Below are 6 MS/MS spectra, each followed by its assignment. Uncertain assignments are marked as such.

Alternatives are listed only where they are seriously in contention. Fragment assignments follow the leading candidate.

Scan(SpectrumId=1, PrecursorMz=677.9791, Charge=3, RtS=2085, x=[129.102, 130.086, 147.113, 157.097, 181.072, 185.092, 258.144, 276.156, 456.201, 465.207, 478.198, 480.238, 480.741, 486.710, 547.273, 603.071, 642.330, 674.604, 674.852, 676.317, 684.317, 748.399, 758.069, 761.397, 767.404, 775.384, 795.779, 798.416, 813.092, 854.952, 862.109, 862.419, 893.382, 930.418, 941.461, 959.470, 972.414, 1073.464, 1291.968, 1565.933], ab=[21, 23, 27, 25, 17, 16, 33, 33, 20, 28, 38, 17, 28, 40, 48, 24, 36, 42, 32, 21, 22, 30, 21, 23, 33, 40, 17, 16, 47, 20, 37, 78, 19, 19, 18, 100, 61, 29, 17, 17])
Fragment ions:
- 959.470: y9
- 862.419: y8
- 972.414: b9
- 547.273: y5
- 775.384: y7
- 486.710: b9(2+)
- 478.198: b9-17(2+)
- 276.156: y2
- 258.144: y2-18
- 1073.464: b10
- 147.113: y1
- 157.097: int(GV)
- 130.086: y1-17
- 129.102: y1-18
- 676.317: y6
- 941.461: y9-18
- 480.238: y9(2+)
- 181.072: b1
- 185.092: int(PS)
Possible identities:
1. (carb)-HSRATSSSDTPSVEGVDEK (confidence 0.75)

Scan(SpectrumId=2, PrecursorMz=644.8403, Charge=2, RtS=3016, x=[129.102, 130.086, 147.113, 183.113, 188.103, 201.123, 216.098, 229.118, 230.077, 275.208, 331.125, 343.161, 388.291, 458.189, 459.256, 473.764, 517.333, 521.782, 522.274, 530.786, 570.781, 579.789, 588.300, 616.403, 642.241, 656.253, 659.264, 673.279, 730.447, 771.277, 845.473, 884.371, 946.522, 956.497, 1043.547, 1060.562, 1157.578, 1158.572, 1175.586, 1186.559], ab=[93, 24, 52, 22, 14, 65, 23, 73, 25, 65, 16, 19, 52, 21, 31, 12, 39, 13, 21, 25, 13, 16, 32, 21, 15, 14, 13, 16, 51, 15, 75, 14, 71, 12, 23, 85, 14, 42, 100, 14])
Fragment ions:
- 1175.586: y10
- 129.102: y1-18
- 1060.562: y9
- 845.473: y7
- 229.118: b2
- 946.522: y8
- 275.208: y2
- 201.123: a2
- 388.291: y3
- 147.113: y1
- 730.447: y6
- 1158.572: y10-17
- 517.333: y4
- 588.300: y10(2+)
- 230.077: int(DN)
- 530.786: y9(2+)
- 130.086: y1-17
- 1043.547: y9-17
- 216.098: int(NT)
- 616.403: y5
- 522.274: y9-17(2+)
- 458.189: int(DNVE)
- 343.161: b3
- 673.279: b6
- 331.125: int(DNT)
- 579.789: y10-17(2+)
- 884.371: b8-17
- 188.103: int(NT-28)
- 656.253: b6-17
- 1157.578: y10-18
- 521.782: y9-18(2+)
- 473.764: y8(2+)
Possible identities:
1. IDNTDNVEIKK (confidence 0.99)
Intensity explained: 90%

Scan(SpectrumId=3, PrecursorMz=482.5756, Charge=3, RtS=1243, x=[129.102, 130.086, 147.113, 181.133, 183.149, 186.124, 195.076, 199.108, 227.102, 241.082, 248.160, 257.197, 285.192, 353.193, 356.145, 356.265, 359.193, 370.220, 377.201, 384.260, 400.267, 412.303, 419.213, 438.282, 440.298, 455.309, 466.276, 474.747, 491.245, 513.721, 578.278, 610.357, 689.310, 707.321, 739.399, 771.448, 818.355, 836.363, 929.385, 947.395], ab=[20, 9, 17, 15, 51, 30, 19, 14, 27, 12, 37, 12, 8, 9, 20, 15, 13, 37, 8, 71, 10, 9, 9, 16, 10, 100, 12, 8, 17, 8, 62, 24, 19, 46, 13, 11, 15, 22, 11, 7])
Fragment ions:
- 384.260: b3
- 578.278: y5
- 707.321: y6
- 248.160: y2
- 186.124: b1
- 227.102: int(PE)
- 610.357: b5
- 836.363: y7
- 129.102: y1-18
- 356.145: int(PEE)
- 689.310: y6-18
- 491.245: y4
- 147.113: y1
- 356.265: a3
- 818.355: y7-18
- 199.108: int(PE-28)
- 359.193: y3-18
- 739.399: b6
- 257.197: a2
- 130.086: y1-17
- 377.201: y3
- 285.192: b2
- 947.395: y8-18
Possible identities:
1. (cam)-KVVPEEESNETK (confidence 0.85)
Intensity explained: 60%

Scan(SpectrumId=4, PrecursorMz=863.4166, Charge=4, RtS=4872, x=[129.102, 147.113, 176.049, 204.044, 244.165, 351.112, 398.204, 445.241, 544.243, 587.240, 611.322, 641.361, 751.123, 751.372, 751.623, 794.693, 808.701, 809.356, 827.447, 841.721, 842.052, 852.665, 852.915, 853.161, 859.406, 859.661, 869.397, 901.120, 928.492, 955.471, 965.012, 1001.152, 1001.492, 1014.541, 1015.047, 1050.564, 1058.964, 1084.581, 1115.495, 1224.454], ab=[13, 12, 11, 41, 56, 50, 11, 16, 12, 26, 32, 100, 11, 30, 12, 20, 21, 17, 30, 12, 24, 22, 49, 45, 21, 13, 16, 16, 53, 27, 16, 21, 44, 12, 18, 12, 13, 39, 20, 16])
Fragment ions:
- 641.361: y6
- 244.165: y2
- 928.492: y8
- 351.112: b2
- 1001.492: y26(3+) isotope
- 204.044: b1
- 1084.581: y10
- 611.322: y11(2+)
- 827.447: y7
- 751.372: y26(4+) isotope
- 955.471: y25(3+)
- 587.240: b4
- 842.052: b21(3+) isotope
- 808.701: b20(3+)
- 1001.152: y26(3+)
- 1115.495: b18(2+)
- 1015.047: y18(2+) isotope
- 1224.454: b9
- 445.241: y4
- 901.120: y24(3+)
- 965.012: y17(2+)
- 129.102: y1-18
- 1058.964: b17(2+)
- 1014.541: y18(2+)
- 147.113: y1
- 841.721: b21(3+)
- 751.623: y26(4+) 2nd isotope
- 176.049: a1
- 751.123: y26(4+)
- 398.204: int(PVSN)
Possible identities:
1. (carb)-C(cam)FVHYETEDQAVETRHALHGVTWPVSNPK (confidence 0.90)
Intensity explained: 78%

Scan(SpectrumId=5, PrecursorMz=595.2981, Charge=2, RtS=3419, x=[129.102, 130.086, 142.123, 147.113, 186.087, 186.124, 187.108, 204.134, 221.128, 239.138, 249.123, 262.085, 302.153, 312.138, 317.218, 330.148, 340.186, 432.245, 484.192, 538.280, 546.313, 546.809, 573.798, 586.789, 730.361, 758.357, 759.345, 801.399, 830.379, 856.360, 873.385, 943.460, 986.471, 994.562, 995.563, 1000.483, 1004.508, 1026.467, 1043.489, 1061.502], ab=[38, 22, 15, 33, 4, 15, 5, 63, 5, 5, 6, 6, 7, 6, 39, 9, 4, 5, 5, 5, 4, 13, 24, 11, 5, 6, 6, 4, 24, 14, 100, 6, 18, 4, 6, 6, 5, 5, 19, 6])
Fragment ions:
- 873.385: b7
- 204.134: y2
- 317.218: y3
- 129.102: y1-18
- 147.113: y1
- 130.086: y1-17
- 1043.489: b9
- 986.471: b8
- 186.124: y2-18
- 856.360: b7-17
- 586.789: prec-17(2+)
- 758.357: b6
- 538.280: y9(2+)
- 730.361: a6
- 432.245: y4
- 1026.467: b9-17
- 1004.508: y8
- 187.108: y2-17
- 186.087: b2
Possible identities:
1. (carb)-AATREWDLGK (confidence 0.85)
Intensity explained: 71%

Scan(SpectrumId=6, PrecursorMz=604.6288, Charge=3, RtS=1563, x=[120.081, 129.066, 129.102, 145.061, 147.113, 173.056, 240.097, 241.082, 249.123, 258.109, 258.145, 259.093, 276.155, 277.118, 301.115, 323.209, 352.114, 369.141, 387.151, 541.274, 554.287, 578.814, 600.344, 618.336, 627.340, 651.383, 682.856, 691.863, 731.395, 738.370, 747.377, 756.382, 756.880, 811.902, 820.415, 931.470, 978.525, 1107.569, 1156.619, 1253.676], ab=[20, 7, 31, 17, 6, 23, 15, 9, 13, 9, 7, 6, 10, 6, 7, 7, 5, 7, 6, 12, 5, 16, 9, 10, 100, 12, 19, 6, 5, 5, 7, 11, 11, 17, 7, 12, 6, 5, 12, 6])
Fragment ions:
- 627.340: y11(2+)
- 129.102: y1-18
- 173.056: b1
- 682.856: y12-18(2+)
- 145.061: a1
- 811.902: y14-17(2+)
- 578.814: y10(2+)
- 240.097: int(QE-18)
- 931.470: y8
- 651.383: int(PPKAEK)
- 1156.619: y10
- 756.880: y13(2+) isotope
- 756.382: y13(2+)
- 276.155: y2
- 618.336: y11-18(2+)
- 258.109: int(QE)
- 241.082: int(EE-18)
- 820.415: y14(2+)
- 369.141: int(QEE-18)
- 301.115: b2
- 323.209: int(PPK)
- 258.145: y2-18
- 747.377: y13-18(2+)
- 1253.676: y11
- 387.151: int(QEE)
- 691.863: y12(2+)
- 147.113: y1
- 259.093: int(EE)
- 731.395: y6
Possible identities:
1. (carb)-EQEEPPKAEKPTEEK (confidence 0.80)

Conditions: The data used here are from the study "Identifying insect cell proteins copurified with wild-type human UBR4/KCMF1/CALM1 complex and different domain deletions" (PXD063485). Origin (species): Trichoplusia ni. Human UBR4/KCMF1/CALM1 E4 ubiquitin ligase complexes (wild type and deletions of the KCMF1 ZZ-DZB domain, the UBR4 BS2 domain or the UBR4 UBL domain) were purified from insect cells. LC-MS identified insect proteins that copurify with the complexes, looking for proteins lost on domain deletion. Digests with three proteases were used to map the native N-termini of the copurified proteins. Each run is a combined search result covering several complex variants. Experimental condition: strain: High Five cells; material: purified recombinant human UBR4/KCMF1/CALM1 complex with copurified insect proteins; extract: HisTrap affinity and size-exclusion purification. The protease here was trypsin. The fragmentation method was HCD, and the measurements were made on Orbitrap Exploris 480.